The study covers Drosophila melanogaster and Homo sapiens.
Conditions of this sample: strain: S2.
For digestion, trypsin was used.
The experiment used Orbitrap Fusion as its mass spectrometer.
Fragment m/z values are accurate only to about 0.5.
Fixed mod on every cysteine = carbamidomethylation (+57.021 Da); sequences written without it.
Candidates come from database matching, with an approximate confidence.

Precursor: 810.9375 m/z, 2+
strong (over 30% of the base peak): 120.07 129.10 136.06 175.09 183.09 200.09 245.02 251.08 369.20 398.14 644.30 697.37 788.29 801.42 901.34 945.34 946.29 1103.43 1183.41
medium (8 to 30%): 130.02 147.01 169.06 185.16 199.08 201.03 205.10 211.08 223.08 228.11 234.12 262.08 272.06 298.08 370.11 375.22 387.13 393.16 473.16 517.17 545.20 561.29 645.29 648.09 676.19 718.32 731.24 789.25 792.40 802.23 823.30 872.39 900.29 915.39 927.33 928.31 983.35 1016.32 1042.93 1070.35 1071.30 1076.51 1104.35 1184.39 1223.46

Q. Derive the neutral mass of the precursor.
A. From (m/z − 1.00728) × 2 we get 1619.860 Da.

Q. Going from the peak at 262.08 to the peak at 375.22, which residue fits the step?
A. Gap 113.14: leucine or isoleucine (L/I), residue mass 113.08.

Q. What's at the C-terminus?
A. Lysine [K].

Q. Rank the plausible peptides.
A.
1) NIPISLCYVSVIDK	99%

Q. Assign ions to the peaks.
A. 147.01 y1, 262.08 y2, 375.22 y3, 561.29 y5, 823.30 y7, 983.35 y8, 1183.41 y10, 697.37 y12++, 228.11 b2, 129.10 y1-H2O, 211.08 b2-NH3, 200.09 a2, 136.06 Y immonium, 1184.39 y10 isotope